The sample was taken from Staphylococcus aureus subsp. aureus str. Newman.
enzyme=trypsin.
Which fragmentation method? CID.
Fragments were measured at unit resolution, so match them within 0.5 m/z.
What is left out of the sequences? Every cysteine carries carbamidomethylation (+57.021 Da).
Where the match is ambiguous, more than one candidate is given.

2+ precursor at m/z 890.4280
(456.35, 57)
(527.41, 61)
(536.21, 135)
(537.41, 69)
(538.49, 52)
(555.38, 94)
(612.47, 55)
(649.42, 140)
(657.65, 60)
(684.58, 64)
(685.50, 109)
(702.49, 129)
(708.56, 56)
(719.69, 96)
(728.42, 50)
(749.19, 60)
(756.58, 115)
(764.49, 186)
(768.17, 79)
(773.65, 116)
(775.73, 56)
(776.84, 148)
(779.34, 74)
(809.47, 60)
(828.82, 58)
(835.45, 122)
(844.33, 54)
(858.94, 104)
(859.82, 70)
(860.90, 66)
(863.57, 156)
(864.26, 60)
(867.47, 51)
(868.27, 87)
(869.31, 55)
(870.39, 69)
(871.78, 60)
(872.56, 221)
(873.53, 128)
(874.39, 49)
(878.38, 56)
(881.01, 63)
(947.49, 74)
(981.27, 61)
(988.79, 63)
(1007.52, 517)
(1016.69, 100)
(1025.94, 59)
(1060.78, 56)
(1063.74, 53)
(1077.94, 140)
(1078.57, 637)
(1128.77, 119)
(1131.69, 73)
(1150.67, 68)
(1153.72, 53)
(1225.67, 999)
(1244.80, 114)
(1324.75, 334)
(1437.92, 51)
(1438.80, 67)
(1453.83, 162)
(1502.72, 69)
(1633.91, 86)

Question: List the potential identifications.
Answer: LNVEVFADGADIEEMK 99%

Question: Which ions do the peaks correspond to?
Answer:
  456.35 b4
  527.41 a5
  536.21 y4
  555.38 b5
  649.42 y5
  684.58 b6-H2O
  685.50 b6-NH3
  702.49 b6
  756.58 b7-NH3
  764.49 y6
  773.65 b7
  776.84 y14^2
  835.45 y7
  1007.52 y9
  1016.69 b10
  1078.57 y10
  1131.69 b11
  1225.67 y11
  1244.80 b12
  1324.75 y12
  1453.83 y13
  1502.72 b14
  1633.91 b15

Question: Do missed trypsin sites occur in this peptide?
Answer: It has none.